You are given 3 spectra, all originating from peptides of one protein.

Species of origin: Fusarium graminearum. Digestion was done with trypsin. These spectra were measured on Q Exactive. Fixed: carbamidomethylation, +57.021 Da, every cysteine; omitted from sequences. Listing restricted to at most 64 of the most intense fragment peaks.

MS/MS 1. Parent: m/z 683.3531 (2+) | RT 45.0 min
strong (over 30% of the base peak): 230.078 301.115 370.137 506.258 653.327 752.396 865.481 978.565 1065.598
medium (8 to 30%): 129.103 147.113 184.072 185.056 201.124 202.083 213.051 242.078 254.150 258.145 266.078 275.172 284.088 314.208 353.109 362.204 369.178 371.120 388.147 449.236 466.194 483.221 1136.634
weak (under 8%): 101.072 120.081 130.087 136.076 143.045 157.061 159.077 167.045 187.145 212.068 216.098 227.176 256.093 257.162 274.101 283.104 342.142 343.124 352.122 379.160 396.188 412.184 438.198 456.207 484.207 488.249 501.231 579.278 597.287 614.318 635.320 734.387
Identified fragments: 147.113 is y1 +K | 275.172 is y2 +Q | 362.204 is y3 +S | 449.236 is y4 +S | 506.258 is y5 +G | 653.327 is y6 +F | 752.396 is y7 +V | 865.481 is y8 +L | 978.565 is y9 +L | 1065.598 is y10 +S | 1136.634 is y11 +A | 230.078 is b2 +ND | 301.115 is b3 +A | 388.147 is b4 +S | 501.231 is b5 +L | 614.318 is b6 +L | 129.103 is y1-H2O | 130.087 is y1-NH3 | 257.162 is y2-H2O | 258.145 is y2-NH3 | 488.249 is y5-H2O | 635.320 is y6-H2O | 734.387 is y7-H2O | 212.068 is b2-H2O | 213.051 is b2-NH3 | 283.104 is b3-H2O | 284.088 is b3-NH3 | 370.137 is b4-H2O | 371.120 is b4-NH3 | 483.221 is b5-H2O | 484.207 is b5-NH3 | 597.287 is b6-NH3 | 202.083 is a2 | 159.077 is int AS | 201.124 is int SL | 216.098 is int SQ | 227.176 is int LL | 314.208 is int SLL | 379.160 is int FGSS | 101.072 is imm(Q) | 120.081 is imm(F)
Candidate: NDASLLVFGSSQK 99%

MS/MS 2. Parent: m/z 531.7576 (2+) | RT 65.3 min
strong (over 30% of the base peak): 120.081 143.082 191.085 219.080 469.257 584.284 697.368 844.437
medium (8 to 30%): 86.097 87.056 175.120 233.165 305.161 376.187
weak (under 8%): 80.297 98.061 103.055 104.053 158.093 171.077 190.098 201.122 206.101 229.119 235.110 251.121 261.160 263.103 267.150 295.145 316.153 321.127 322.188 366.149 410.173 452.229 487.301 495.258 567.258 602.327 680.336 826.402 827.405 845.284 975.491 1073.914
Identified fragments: 175.120 is y1 +R | 322.188 is y2 +F | 469.257 is y3 +F | 584.284 is y4 +D | 697.368 is y5 +L | 844.437 is y6 +F | 219.080 is b2 +SM | 366.149 is b3 +F | 158.093 is y1-NH3 | 305.161 is y2-NH3 | 452.229 is y3-NH3 | 567.258 is y4-NH3 | 680.336 is y5-NH3 | 827.405 is y6-NH3 | 191.085 is a2 | 201.122 is int LD-CO | 229.119 is int LD | 233.165 is int FL-CO | 235.110 is int DF-CO | 261.160 is int FL | 263.103 is int DF | 267.150 is int FF-CO | 295.145 is int FF | 376.187 is int FLD | 410.173 is int DFF | 86.097 is imm(L/I) | 104.053 is imm(M) | 120.081 is imm(F)
Candidate: SMFLDFFR 99%

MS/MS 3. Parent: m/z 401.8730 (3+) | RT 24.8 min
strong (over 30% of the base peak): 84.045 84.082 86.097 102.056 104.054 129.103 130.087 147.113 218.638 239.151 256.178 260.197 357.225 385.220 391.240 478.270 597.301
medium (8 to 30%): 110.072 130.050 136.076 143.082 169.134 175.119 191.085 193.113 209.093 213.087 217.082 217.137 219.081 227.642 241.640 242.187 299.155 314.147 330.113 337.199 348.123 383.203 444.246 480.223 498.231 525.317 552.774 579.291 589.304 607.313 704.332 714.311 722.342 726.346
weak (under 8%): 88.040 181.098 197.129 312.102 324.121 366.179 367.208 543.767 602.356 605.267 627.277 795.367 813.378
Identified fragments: 147.113 is y1 +K | 260.197 is y2 +L | 391.240 is y3 +M | 478.270 is y4 +S | 607.313 is y5 +E | 722.342 is y6 +D | 552.774 is y9^2+ +REP | 256.178 is b2 +VR | 385.220 is b3 +E | 193.113 is b3^2+ | 241.640 is b4^2+ +P | 597.301 is b5 +D | 299.155 is b5^2+ | 726.346 is b6 +E | 813.378 is b7 +S | 129.103 is y1-H2O | 130.087 is y1-NH3 | 242.187 is y2-H2O | 589.304 is y5-H2O | 704.332 is y6-H2O | 543.767 is y9-H2O^2+ | 239.151 is b2-NH3 | 367.208 is b3-H2O | 579.291 is b5-H2O | 795.367 is b7-H2O | 357.225 is a3 | 191.085 is int SM-CO | 213.087 is int PD | 217.082 is int ES | 219.081 is int SM | 330.113 is int ESM-H2O | 348.123 is int ESM | 383.203 is int REP | 498.231 is int REPD | 84.045 is imm(E-H2O) | 84.082 is imm(K-NH3) | 86.097 is imm(L/I) | 88.040 is imm(D) | 102.056 is imm(E) | 104.054 is imm(M)
Candidate: VREPDESMLK 99%

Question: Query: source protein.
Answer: Ribosome production factor 2 homolog (FUG_LOCUS257703, A0A2H3FTT1, Gibberella zeae).

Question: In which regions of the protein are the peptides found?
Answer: NDASLLVFGSSQK (82-94), SMFLDFFR (162-169), VREPDESMLK (237-246).

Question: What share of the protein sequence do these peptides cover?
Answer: Of 319 residues, they cover 31 (10%).